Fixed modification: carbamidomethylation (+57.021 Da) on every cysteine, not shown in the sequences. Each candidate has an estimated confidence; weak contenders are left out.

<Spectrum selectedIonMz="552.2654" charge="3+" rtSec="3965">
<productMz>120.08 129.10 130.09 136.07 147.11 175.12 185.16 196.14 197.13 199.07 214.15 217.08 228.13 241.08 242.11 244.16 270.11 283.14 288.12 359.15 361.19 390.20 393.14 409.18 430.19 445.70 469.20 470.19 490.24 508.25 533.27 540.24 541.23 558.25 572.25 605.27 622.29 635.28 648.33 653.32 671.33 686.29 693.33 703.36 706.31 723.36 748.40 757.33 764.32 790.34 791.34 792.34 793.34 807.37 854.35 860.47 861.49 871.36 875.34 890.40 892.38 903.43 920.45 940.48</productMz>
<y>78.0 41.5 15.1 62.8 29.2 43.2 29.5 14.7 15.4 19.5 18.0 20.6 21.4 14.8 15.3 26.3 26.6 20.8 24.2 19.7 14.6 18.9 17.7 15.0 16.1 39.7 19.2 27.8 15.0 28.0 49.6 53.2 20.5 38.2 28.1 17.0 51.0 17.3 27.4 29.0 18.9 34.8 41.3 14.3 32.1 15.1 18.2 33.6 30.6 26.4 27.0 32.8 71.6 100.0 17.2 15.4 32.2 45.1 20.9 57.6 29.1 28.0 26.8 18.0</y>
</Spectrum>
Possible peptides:
1) QASEAAILNANYM(+15.99)SR: 99%
PTMs: oxidation on M13; Precursor error: -2.2 ppm; Share of listed intensity explained: 40%; Organism: Mytilus edulis; Measured neutral mass: 1653.774 Da
Peak identities:
175.12,y1
409.18,y3
572.25,y4
686.29,y5
757.33,y6
871.36,y7
558.25,b6
671.33,b7
508.25,y4-CH4SO
622.29,y5-CH4SO
807.37,y7-CH4SO
854.35,y7-NH3
920.45,y8-CH4SO
270.11,b3-NH3
469.20,b5-H2O
470.19,b5-NH3
540.24,b6-H2O
541.23,b6-NH3
653.32,b7-H2O
288.12,int. ASE
359.15,int. ASEA
136.07,immonium Y

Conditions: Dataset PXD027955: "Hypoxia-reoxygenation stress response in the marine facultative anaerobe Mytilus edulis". The material is from Mytilus edulis. The sample: material: digestive gland mitochondria; extract: phosphoprotein enrichment; treatment: normoxic control. Protease used: trypsin. Data acquired on Q Exactive.